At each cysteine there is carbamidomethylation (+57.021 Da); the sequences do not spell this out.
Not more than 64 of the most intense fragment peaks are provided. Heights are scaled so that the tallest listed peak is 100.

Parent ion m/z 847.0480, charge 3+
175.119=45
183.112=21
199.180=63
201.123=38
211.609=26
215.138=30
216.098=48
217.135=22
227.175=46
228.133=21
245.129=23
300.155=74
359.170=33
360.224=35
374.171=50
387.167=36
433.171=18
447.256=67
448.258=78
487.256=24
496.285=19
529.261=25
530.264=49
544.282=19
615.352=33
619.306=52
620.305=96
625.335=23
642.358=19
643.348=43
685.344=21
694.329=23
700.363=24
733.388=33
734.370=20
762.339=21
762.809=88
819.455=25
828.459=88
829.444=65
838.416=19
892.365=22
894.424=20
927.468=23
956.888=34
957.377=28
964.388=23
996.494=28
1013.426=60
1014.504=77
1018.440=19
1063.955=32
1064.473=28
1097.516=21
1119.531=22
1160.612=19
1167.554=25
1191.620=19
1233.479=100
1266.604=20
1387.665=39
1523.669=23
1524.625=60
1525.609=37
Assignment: LADLTLECVPGHPGDGLDNDCDR (probable, 90%)
Modifications: only the fixed ones; Calculated monoisotopic mass: 2538.1115 Da; Error: +4.2 ppm; Matched intensity: 23%; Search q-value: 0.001; Precursor neutral mass: 2538.122 Da; Order not shown by the fragments: L1-D3, C8-V9, P10-H12, P13-D15, G16-D22
Matched peaks:
175.119=45 y1+
183.112=21 ?
199.180=63 ?
201.123=38 ?
211.609=26 ?
215.138=30 ?
216.098=48 ?
217.135=22 ?
227.175=46 ?
228.133=21 ?
245.129=23 ?
300.155=74 b3+
359.170=33 ?
360.224=35 ?
374.171=50 ?
387.167=36 ?
433.171=18 ?
447.256=67 ?
448.258=78 ?
487.256=24 ?
496.285=19 b5-H2O+
529.261=25 ?
530.264=49 ?
544.282=19 ?
615.352=33 ?
619.306=52 ?
620.305=96 ?
625.335=23 ?
642.358=19 ?
643.348=43 ?
685.344=21 ?
694.329=23 ?
700.363=24 ?
733.388=33 ?
734.370=20 ?
762.339=21 ?
762.809=88 y14++
819.455=25 ?
828.459=88 ?
829.444=65 ?
838.416=19 ?
892.365=22 y16++
894.424=20 ?
927.468=23 ?
956.888=34 y17++
957.377=28 ?
964.388=23 y8+
996.494=28 ?
1013.426=60 y18++
1014.504=77 ?
1018.440=19 ?
1063.955=32 y19++
1064.473=28 ?
1097.516=21 ?
1119.531=22 ?
1160.612=19 ?
1167.554=25 ?
1191.620=19 ?
1233.479=100 y11+
1266.604=20 ?
1387.665=39 ?
1523.669=23 ?
1524.625=60 y14+
1525.609=37 ?

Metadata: The sample was digested using trypsin. Acquisition: HCD on Q Exactive HF-X.